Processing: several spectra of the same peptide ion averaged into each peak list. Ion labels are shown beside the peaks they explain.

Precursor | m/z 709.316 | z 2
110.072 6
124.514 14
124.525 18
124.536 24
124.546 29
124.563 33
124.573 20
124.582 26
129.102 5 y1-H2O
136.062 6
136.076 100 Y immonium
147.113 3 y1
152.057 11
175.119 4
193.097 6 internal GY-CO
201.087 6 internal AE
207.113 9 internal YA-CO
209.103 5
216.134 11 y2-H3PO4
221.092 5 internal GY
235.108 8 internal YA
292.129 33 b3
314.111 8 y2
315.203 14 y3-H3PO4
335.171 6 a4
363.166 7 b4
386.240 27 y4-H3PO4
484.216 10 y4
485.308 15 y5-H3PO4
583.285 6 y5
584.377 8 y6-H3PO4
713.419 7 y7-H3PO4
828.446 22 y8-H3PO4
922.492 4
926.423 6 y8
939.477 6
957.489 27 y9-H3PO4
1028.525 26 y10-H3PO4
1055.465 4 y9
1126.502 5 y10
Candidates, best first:
- AGYAEDEVVAVS(ph)K | 99%
Calculated monoisotopic mass: 1416.6174 Da; Protein: Autonomous glycyl radical cofactor (grcA, P68066); Protein positions: 36-48; Protein's organism: Escherichia coli

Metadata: Species sampled: Escherichia coli. Fragmentation was carried out by HCD.